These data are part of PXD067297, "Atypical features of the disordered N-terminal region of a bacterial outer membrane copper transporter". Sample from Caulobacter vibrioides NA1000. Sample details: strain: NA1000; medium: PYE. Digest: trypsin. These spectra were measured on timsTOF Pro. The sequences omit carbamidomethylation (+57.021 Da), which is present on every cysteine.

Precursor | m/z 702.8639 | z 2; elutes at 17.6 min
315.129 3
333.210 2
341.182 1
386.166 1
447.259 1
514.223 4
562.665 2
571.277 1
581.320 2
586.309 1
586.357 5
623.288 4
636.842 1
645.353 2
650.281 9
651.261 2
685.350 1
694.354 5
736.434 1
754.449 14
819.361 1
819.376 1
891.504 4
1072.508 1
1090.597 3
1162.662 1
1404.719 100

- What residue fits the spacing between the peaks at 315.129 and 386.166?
  With a residue mass of 71.037, alanine (A) matches the gap of 71.037.

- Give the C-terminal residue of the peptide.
  Lysine, symbol K.

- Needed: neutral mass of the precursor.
  The expression (m/z − 1.00728) × 2 evaluates to 1403.713 Da.

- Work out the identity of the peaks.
  315.129: b3, 333.210: y3, 341.182: internal PGVS, 386.166: b4, 514.223: b5, 571.277: b12-H2O++, 581.320: y12++, 586.357: y6, 636.842: y13-NH3++, 645.353: y13++, 694.354: parent-NH3++, 736.434: y8-H2O, 754.449: y8, 819.376: b8, 891.504: y9, 1072.508: b11, 1090.597: y11, 1404.719: parent

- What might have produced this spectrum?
  #1 DQAAQHPAPGVSVK: 99%

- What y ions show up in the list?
  y3, y6, y8, y9, y11, y12 and y13.

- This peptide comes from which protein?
  Cation/multidrug efflux pump, AcrB family (acrB3, A0A0H3C7I8), residues 833 to 846.

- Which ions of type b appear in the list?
  b3, b4, b5, b8 and b11.